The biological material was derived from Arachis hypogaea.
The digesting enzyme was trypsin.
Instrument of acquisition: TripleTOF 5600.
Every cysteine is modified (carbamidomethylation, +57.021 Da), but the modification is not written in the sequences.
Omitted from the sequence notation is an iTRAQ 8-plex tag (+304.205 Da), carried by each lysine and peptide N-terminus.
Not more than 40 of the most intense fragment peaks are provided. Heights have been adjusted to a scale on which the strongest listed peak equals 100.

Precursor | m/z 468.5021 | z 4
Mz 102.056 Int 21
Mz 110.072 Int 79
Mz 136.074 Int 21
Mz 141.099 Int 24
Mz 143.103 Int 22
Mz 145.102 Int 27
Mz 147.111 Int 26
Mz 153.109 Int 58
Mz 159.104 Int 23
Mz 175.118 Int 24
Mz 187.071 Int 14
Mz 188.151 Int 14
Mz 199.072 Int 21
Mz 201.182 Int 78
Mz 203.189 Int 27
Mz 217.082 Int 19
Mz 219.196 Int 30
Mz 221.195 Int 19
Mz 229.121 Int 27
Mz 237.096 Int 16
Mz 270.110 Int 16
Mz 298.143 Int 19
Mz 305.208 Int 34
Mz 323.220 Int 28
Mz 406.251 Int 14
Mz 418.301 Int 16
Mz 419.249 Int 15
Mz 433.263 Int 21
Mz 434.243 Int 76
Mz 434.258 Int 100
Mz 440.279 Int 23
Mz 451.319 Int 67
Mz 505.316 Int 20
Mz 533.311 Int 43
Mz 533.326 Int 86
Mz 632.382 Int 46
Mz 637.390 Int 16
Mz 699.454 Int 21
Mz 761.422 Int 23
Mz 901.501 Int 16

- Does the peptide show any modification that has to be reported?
  No, none to report.

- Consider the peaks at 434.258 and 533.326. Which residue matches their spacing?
  The gap equals 99.068 and corresponds to valine (V), which has a residue mass of 99.068.

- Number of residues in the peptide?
  A total of 12 residues.

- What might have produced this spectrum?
  EVVEASEVSGEK
Match confidence: confident

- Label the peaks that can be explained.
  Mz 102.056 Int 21 [immonium E]
Mz 110.072 Int 79 [?]
Mz 136.074 Int 21 [?]
Mz 141.099 Int 24 [?]
Mz 143.103 Int 22 [?]
Mz 145.102 Int 27 [?]
Mz 147.111 Int 26 [?]
Mz 153.109 Int 58 [?]
Mz 159.104 Int 23 [?]
Mz 175.118 Int 24 [?]
Mz 187.071 Int 14 [?]
Mz 188.151 Int 14 [?]
Mz 199.072 Int 21 [?]
Mz 201.182 Int 78 [?]
Mz 203.189 Int 27 [?]
Mz 217.082 Int 19 [?]
Mz 219.196 Int 30 [?]
Mz 221.195 Int 19 [?]
Mz 229.121 Int 27 [?]
Mz 237.096 Int 16 [?]
Mz 270.110 Int 16 [?]
Mz 298.143 Int 19 [?]
Mz 305.208 Int 34 [?]
Mz 323.220 Int 28 [?]
Mz 406.251 Int 14 [?]
Mz 418.301 Int 16 [?]
Mz 419.249 Int 15 [?]
Mz 433.263 Int 21 [?]
Mz 434.243 Int 76 [?]
Mz 434.258 Int 100 [b1]
Mz 440.279 Int 23 [?]
Mz 451.319 Int 67 [y1]
Mz 505.316 Int 20 [?]
Mz 533.311 Int 43 [?]
Mz 533.326 Int 86 [b2]
Mz 632.382 Int 46 [b3]
Mz 637.390 Int 16 [y3]
Mz 699.454 Int 21 [?]
Mz 761.422 Int 23 [b4]
Mz 901.501 Int 16 [b6-H2O]

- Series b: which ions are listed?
  b1, b2, b3 and b4.

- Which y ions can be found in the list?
  y1 and y3.

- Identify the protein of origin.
  Cytosol aminopeptidase domain-containing protein (Ahy_A01g001368, A0A445EN18), residues 481 to 492; the same sequence is also encoded elsewhere (other genes: 2).

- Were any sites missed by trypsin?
  Zero.